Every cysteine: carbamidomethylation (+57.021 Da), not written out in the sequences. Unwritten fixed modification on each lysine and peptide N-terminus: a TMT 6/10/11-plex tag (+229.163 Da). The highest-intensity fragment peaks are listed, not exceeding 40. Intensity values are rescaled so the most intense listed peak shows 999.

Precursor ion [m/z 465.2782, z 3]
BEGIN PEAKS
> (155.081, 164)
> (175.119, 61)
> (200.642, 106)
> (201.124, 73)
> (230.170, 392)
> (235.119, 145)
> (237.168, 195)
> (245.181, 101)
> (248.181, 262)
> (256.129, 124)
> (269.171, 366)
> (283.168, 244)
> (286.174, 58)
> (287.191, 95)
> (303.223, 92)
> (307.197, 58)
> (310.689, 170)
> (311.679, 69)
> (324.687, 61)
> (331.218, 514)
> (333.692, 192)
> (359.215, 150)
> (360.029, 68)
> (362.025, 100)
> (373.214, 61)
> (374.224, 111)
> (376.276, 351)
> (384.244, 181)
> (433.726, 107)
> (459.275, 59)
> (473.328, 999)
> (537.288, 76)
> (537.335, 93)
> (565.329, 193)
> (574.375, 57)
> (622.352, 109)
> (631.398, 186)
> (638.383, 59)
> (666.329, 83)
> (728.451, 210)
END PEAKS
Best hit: TPHTPGTPK
Assignment confidence: high, 99%
PTMs: only the fixed ones; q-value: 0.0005; Protein match: Microtubule-associated protein 2 (MAP2, P11137); Species: Homo sapiens; Precursor neutral mass: 1392.813 Da
Ion assignments: 155.081 [int PG], 230.170 [tag ion], 235.119 [int PH], 237.168 [y2 2+], 256.129 [int TPG], 283.168 [b3 2+], 303.223 [a1], 307.197 [y4-H2O 2+], 324.687 [b4-H2O 2+], 331.218 [b1], 333.692 [b4 2+], 373.214 [b5-H2O 2+], 376.276 [y1], 459.275 [precursor-H2O 3+], 473.328 [y2], 537.335 [a3], 565.329 [b3], 574.375 [y3], 631.398 [y4], 728.451 [y5]

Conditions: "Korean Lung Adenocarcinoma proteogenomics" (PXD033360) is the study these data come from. Taxonomy: Homo sapiens. The sample: material: lung tissue; clinical group: never-smoker lung adenocarcinoma without EGFR or ALK alteration; extract: tryptic peptides, high-pH reversed-phase fraction, global proteome; fraction: 23. The protease here was trypsin. Tandem mass spectra were obtained on Q Exactive by means of HCD fragmentation.